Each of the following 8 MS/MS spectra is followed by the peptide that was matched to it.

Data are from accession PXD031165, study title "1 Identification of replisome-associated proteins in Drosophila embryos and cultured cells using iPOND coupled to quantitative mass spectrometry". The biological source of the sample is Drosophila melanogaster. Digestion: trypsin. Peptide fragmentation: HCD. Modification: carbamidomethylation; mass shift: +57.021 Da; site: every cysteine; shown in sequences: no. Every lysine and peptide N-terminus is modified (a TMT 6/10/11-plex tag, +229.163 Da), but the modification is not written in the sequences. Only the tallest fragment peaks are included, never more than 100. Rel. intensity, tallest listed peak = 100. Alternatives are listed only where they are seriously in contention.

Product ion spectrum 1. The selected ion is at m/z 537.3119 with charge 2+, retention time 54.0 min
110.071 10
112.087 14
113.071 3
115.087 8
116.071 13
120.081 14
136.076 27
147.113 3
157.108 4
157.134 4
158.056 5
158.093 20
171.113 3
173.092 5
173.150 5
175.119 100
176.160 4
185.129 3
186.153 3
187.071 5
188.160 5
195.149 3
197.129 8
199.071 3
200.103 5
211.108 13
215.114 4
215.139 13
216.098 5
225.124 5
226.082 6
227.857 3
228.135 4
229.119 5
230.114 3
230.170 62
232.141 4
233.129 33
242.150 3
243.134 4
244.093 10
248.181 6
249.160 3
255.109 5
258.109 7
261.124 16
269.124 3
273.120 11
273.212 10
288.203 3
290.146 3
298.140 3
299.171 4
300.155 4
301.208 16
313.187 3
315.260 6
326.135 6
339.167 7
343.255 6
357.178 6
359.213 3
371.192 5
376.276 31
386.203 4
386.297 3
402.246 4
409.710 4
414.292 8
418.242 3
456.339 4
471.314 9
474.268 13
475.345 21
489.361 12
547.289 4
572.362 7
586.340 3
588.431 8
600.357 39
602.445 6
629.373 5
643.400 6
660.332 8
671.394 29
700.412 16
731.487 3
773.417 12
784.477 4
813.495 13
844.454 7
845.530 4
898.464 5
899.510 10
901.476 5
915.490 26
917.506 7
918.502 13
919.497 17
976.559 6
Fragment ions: {"y1 +R": 175.119, "y2 +D": 290.146, "y4 +AI": 474.268, "y6 +GE": 660.332, "y7 +L": 773.417, "b1 +A": 301.208, "b2 +L": 414.292, "b3 +G": 471.314, "b4 +E": 600.357, "b5 +A": 671.394, "b6 +I": 784.477, "b7 +D": 899.510, "y1-H2O": 157.108, "y1-NH3": 158.093, "y2-NH3": 273.120, "y3-NH3": 386.203, "a1": 273.212, "a2": 386.297, "a4": 572.362, "a5": 643.400, "int. GEA": 258.109, "int. LGE": 300.155, "int. LGEA": 371.192, "R-NH3 immonium": 112.087, "tag ion": 230.170}
Candidates, best first:
#1 ALGEAIDR (prob. 0.99)
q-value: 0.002

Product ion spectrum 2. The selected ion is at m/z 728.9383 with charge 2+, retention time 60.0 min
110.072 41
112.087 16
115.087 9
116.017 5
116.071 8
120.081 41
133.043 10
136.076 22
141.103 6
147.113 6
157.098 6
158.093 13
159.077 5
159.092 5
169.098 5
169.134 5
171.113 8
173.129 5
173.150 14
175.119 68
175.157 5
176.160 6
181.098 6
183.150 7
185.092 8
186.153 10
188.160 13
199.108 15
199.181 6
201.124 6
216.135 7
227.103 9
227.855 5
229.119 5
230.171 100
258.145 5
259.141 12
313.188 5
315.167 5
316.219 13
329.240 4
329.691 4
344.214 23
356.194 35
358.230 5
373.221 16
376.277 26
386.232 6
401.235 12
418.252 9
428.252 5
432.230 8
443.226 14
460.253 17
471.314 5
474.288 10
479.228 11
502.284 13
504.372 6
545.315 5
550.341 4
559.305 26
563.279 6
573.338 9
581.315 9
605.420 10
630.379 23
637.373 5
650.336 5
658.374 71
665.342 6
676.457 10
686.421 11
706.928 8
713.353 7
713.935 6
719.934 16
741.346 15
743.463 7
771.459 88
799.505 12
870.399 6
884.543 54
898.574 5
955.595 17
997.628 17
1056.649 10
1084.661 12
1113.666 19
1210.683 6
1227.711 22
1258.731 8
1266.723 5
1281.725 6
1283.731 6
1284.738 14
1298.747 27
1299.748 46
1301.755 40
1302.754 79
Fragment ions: {"y1 +R": 175.119, "y3 +PT": 373.221, "y4 +S": 460.253, "y5 +I": 573.338, "y6 +I": 686.421, "y7 +I": 799.505, "y8 +V": 898.574, "y9 +G": 955.595, "y10 +T": 1056.649, "y11 +G": 1113.666, "b1 +N": 344.214, "b2 +G": 401.235, "b3 +T": 502.284, "b4 +G": 559.305, "b5 +V": 658.374, "b6 +I": 771.459, "b7 +I": 884.543, "b8 +I": 997.628, "b9 +S": 1084.661, "y1-NH3": 158.093, "y2-NH3": 259.141, "y3-NH3": 356.194, "y4-NH3": 443.226, "a1": 316.219, "a3": 474.288, "a5": 630.379, "a6": 743.463, "precursor-H2O++": 719.934, "int. TGV": 258.145, "int. GTGV": 315.167, "R-NH3 immonium": 112.087, "tag ion": 230.171}
Candidates, best first:
#1 NGTGVIIISPTR (prob. 0.99)
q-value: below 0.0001

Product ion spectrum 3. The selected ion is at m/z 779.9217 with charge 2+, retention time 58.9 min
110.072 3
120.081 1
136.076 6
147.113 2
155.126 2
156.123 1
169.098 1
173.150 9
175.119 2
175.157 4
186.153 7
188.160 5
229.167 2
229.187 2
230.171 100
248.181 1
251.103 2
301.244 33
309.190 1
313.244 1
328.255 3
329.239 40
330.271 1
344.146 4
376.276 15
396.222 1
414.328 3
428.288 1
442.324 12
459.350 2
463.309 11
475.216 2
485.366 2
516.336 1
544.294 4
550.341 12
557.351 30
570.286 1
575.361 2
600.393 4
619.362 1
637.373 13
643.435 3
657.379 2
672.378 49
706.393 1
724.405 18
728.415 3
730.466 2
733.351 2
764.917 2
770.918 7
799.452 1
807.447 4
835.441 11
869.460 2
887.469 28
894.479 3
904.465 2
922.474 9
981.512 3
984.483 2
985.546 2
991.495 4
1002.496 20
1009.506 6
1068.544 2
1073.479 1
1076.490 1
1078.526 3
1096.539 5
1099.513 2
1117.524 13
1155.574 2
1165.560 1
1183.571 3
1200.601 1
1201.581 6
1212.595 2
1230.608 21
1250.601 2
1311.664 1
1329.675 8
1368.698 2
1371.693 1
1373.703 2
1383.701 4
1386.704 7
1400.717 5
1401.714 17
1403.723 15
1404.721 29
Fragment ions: {"y1 +K": 376.276, "y2 +S": 463.309, "y3 +S": 550.341, "y4 +S": 637.373, "y5 +S": 724.405, "y6 +Y": 887.469, "y7 +D": 1002.496, "y8 +D": 1117.524, "y9 +L": 1230.608, "b1 +V": 329.239, "b2 +L": 442.324, "b3 +D": 557.351, "b4 +D": 672.378, "b5 +Y": 835.441, "b6 +S": 922.474, "b7 +S": 1009.506, "b8 +S": 1096.539, "b9 +S": 1183.571, "y4-H2O": 619.362, "y5-H2O": 706.393, "y6-H2O": 869.460, "y7-H2O": 984.483, "y8-H2O": 1099.513, "y9-H2O": 1212.595, "b6-H2O": 904.465, "b7-H2O": 991.495, "b8-H2O": 1078.526, "b9-H2O": 1165.560, "a1": 301.244, "a2": 414.328, "a5": 807.447, "a6": 894.479, "a7": 981.512, "a8": 1068.544, "a9": 1155.574, "precursor-H2O++": 770.918, "int. YS": 251.103, "int. LDD": 344.146, "Y immonium": 136.076, "tag ion": 230.171}
Candidates, best first:
#1 VLDDYSSSSK (prob. 0.99)
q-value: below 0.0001

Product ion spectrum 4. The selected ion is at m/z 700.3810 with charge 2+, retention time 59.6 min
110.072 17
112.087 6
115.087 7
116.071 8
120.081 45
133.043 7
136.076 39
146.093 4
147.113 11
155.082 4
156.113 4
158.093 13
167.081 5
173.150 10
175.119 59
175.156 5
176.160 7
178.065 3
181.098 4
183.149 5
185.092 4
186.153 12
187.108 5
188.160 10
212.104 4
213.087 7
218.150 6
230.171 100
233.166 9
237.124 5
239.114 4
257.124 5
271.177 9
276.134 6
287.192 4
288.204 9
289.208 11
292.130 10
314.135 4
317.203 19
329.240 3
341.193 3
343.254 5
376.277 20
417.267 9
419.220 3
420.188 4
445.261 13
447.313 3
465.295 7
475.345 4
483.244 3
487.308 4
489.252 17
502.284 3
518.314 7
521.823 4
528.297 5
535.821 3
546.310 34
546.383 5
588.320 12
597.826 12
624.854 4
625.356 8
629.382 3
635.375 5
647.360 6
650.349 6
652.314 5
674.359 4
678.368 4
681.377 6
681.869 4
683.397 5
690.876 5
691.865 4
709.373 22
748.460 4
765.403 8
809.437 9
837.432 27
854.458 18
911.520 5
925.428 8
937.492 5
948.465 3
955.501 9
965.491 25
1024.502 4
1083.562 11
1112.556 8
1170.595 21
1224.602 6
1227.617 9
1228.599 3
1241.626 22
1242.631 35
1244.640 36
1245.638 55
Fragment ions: {"y1 +R": 175.119, "y2 +I": 288.204, "y6": 854.458, "y7 +T": 955.501, "y8 +Q": 1083.562, "b1 +S": 317.203, "b2 +Q": 445.261, "b3 +T": 546.310, "b4 +Y": 709.373, "b5 +Q": 837.432, "b6 +Q": 965.491, "b7 +F": 1112.556, "y1-NH3": 158.093, "y2-NH3": 271.177, "y5-NH3": 674.359, "y6-NH3++": 419.220, "y7-H2O": 937.492, "b3-H2O": 528.297, "b6-NH3": 948.465, "a1": 289.208, "a2": 417.267, "a3": 518.314, "a4": 681.377, "a5": 809.437, "precursor-NH3++": 691.865, "int. YQQ": 420.188, "R-NH3 immonium": 112.087, "F immonium": 120.081, "Y immonium": 136.076, "tag ion": 230.171}
Candidates, best first:
#1 SQTYQQFIR (prob. 0.99)
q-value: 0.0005

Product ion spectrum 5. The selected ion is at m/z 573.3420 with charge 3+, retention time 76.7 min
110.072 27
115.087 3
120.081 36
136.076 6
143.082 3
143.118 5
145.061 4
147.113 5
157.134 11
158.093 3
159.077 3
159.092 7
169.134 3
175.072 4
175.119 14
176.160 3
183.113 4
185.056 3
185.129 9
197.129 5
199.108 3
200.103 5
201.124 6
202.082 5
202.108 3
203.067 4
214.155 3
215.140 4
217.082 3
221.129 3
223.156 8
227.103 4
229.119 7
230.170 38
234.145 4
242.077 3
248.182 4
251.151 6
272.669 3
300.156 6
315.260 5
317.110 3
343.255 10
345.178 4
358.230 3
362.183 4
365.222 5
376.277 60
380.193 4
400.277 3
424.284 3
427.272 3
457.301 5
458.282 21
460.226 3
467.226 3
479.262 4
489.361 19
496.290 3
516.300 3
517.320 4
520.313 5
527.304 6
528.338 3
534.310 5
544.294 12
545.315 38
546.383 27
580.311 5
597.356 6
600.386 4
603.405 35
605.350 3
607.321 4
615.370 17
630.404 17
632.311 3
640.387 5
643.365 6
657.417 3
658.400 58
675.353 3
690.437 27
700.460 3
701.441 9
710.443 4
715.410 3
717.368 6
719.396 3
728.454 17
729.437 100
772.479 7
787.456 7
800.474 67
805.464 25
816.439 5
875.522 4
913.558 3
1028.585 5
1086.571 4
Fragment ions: {"y1 +K": 376.277, "y2 +L": 489.361, "y3 +G": 546.383, "y4 +G": 603.405, "y5 +S": 690.437, "y6 +D": 805.464, "b1 +L": 343.255, "b2 +D": 458.282, "b3 +S": 545.315, "b4 +L": 658.400, "b5 +A": 729.437, "b6 +A": 800.474, "b7 +L": 913.558, "b8 +D": 1028.585, "y6-H2O": 787.456, "b3-H2O": 527.304, "b4-H2O": 640.387, "a1": 315.260, "a3": 517.320, "a4": 630.404, "a5": 701.441, "a6": 772.479, "int. AA-CO": 115.087, "int. AA": 143.082, "int. SG": 145.061, "int. LA-CO": 157.134, "int. DS-CO": 175.072, "int. SL-H2O": 183.113, "int. DS-H2O": 185.056, "int. LA": 185.129, "int. SL": 201.124, "int. SGG": 202.082, "int. DS": 203.067, "int. LD": 229.119, "int. ALD": 300.156, "int. DSGG": 317.110, "tag ion": 230.170}
Candidates, best first:
#1 LDSLAALDSGGLK (prob. 0.99)
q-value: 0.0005

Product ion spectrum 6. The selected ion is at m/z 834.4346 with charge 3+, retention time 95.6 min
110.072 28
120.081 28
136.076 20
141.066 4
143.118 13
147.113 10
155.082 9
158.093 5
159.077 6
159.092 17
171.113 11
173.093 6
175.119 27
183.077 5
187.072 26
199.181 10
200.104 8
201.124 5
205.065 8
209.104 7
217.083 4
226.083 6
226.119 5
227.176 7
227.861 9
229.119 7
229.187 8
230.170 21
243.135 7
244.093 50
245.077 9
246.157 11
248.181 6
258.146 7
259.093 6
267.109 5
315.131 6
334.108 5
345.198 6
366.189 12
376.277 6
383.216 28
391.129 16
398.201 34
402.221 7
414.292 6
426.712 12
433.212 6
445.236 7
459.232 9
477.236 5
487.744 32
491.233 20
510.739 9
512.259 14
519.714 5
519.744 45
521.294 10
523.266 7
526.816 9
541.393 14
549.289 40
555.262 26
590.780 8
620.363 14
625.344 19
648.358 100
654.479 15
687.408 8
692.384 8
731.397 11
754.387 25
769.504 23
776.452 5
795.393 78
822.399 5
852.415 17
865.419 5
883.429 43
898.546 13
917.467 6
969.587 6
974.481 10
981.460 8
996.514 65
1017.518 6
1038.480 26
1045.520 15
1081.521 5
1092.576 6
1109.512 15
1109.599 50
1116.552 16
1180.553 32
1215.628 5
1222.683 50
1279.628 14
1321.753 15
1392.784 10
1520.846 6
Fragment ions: {"y1 +R": 175.119, "y2 +A": 246.157, "y3 +H": 383.216, "y4 +E": 512.259, "y5 +L": 625.344, "y6 +E": 754.387, "y7 +E": 883.429, "y8 +L": 996.514, "y9 +L": 1109.599, "y10 +L": 1222.683, "y11 +V": 1321.753, "y12 +A": 1392.784, "y14 +GA": 1520.846, "b1 +D": 345.198, "b2 +G": 402.221, "b3 +F": 549.289, "b4 +V": 648.358, "b5 +M[Oxidation]": 795.393, "b6 +G": 852.415, "b7 +E": 981.460, "b8 +G": 1038.480, "b9 +A": 1109.512, "b10 +A": 1180.553, "b11 +V": 1279.628, "y1-NH3": 158.093, "y3-NH3": 366.189, "y7-H2O": 865.419, "y7-H2O++": 433.212, "y9-NH3": 1092.576, "b5-CH4SO": 731.397, "b8-CH4SO": 974.481, "b9-CH4SO": 1045.520, "b10-CH4SO": 1116.552, "b11-CH4SO": 1215.628, "a3": 521.294, "a4": 620.363, "a9": 1081.521, "int. AV-CO": 143.118, "int. GE-CO": 159.077, "int. AV": 171.113, "int. GE": 187.072, "int. LL-CO": 199.181, "int. GAA": 200.104, "int. M[Oxidation]G": 205.065, "int. HA": 209.104, "int. GEG-H2O": 226.083, "int. LL": 227.176, "int. LE": 243.135, "int. GEG": 244.093, "int. EE": 259.093, "int. EH": 267.109, "int. GEGA": 315.131, "int. M[Oxidation]GE": 334.108, "int. M[Oxidation]GEG": 391.129, "H immonium": 110.072, "F immonium": 120.081, "tag ion": 230.170}
Candidates, best first:
#1 DGFVM[Oxidation]GEGAAVLLLEELEHAR (prob. 0.99)
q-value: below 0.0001

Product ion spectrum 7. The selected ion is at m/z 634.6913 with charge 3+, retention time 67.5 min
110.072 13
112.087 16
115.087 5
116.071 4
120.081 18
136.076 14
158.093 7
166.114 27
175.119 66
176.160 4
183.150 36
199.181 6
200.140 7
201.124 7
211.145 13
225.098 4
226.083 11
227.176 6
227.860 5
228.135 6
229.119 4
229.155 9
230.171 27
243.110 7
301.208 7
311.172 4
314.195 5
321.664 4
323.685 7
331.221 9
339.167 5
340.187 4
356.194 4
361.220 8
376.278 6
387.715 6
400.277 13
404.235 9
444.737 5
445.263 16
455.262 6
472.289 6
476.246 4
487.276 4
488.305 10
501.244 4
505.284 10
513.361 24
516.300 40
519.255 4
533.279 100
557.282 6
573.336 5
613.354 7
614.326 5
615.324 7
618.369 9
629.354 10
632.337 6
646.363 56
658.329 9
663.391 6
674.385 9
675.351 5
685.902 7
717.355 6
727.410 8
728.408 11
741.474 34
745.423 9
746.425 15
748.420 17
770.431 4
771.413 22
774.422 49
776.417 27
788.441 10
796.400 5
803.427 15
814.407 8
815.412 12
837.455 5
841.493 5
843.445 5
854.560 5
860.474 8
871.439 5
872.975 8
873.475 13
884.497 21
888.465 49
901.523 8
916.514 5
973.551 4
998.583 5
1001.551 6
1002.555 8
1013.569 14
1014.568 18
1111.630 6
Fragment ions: {"y1 +R": 175.119, "y2 +R": 331.221, "y2++": 166.114, "y5 +TNE": 675.351, "y6 +L": 788.441, "y7 +I": 901.523, "b2 +SS": 404.235, "b3 +E": 533.279, "b4 +L": 646.363, "b5 +Q": 774.422, "b6 +N": 888.465, "b7 +I": 1001.551, "y1-NH3": 158.093, "y2-NH3": 314.195, "y4-NH3": 557.282, "y5-NH3": 658.329, "y6-H2O": 770.431, "y6-NH3": 771.413, "y7-NH3": 884.497, "y9-NH3": 1111.630, "b6-NH3": 871.439, "a3": 505.284, "a4": 618.369, "a5": 746.425, "a6": 860.474, "a7": 973.551, "int. LQN": 356.194, "int. TNER": 501.244, "R-NH3 immonium": 112.087, "tag ion": 230.171}
Candidates, best first:
#1 SSELQNIILTNERR (prob. 0.99)
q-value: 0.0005

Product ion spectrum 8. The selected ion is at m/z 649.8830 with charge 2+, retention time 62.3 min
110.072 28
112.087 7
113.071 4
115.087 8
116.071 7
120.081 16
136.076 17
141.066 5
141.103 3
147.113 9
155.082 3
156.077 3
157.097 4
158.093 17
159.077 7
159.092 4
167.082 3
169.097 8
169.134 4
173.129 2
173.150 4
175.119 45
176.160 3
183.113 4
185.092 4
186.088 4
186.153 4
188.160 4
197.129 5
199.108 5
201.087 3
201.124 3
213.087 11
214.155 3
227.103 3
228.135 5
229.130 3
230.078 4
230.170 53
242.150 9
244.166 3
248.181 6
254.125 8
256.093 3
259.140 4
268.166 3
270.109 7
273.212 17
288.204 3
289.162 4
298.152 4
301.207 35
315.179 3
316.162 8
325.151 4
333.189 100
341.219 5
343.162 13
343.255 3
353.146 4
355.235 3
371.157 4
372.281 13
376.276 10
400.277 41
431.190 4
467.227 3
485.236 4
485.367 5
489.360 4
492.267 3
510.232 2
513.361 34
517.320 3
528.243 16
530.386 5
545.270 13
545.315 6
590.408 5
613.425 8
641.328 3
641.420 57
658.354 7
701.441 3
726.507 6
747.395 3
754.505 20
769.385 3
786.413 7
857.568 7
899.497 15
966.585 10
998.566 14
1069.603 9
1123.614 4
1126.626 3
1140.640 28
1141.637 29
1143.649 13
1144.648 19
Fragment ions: {"y1 +R": 175.119, "y3 +GT": 333.189, "y5 +PD": 545.270, "y6 +L": 658.354, "y7 +Q": 786.413, "y8 +I": 899.497, "y9 +V": 998.566, "b1 +A": 301.207, "b2 +V": 400.277, "b3 +I": 513.361, "b4 +Q": 641.420, "b5 +L": 754.505, "b7 +PD": 966.585, "y1-NH3": 158.093, "y2-NH3": 259.140, "y3-H2O": 315.179, "y3-NH3": 316.162, "y4-NH3": 431.190, "y5-NH3": 528.243, "y6-NH3": 641.328, "y7-NH3": 769.385, "a1": 273.212, "a2": 372.281, "a3": 485.367, "a4": 613.425, "a5": 726.507, "int. GT-H2O": 141.066, "int. GT": 159.077, "int. PD-CO": 185.092, "int. PD": 213.087, "int. IQ-CO": 214.155, "int. IQ": 242.150, "int. PDG": 270.109, "int. VIQ": 341.219, "int. IQL": 355.235, "int. PDGT": 371.157, "R-NH3 immonium": 112.087, "tag ion": 230.170}
Candidates, best first:
#1 AVIQLPDGTR (prob. 0.99)
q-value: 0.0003